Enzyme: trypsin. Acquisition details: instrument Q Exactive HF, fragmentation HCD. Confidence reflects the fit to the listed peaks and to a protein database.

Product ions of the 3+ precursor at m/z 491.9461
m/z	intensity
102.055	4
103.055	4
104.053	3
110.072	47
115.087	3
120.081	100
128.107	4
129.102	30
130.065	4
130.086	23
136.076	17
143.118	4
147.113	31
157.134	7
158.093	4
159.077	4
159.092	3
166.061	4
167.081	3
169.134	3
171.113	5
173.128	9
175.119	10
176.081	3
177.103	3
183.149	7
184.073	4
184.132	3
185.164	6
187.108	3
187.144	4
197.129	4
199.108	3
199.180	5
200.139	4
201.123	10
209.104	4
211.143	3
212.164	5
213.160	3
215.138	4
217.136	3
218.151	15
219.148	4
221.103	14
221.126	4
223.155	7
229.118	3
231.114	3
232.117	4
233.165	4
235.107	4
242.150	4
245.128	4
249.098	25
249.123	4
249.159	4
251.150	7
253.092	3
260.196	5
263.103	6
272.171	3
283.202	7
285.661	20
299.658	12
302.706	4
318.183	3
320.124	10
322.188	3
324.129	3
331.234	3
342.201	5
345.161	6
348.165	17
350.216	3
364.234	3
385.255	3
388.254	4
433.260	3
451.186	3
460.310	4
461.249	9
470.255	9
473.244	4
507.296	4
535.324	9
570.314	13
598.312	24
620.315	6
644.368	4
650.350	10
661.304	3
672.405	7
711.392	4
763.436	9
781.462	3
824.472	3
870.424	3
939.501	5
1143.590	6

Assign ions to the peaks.
147.113	y1+
218.151	y2+
331.234	y3+
388.254	y4+
535.324	y5+
650.350	y6+
763.436	y7+
507.296	y9++
249.098	b2+
348.165	b3+
461.249	b4+
598.312	b5+
299.658	b5++
711.392	b6+
824.472	b7+
939.501	b8+
470.255	b8++
1143.590	b10+
129.102	y1-H2O+
130.086	y1-NH3+
200.139	y2-H2O+
201.123	y2-NH3+
221.103	a2+
570.314	a5+
143.118	int GL-CO
171.113	int GL
185.164	int VL-CO
213.160	int VL
223.155	int LH-CO
229.118	int ID
235.107	int DF-CO
242.150	int GLA
251.150	int LH
263.103	int DF
318.183	int FGL
320.124	int DFG
342.201	int IID
350.216	int HVL
364.234	int LHI
110.072	imm. H
120.081	imm. F

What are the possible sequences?
(pyro)-QHVLHIIDFGLAK (confidence 99%)

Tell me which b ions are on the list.
b2, b3, b4, b5, b6, b7, b8 and b10.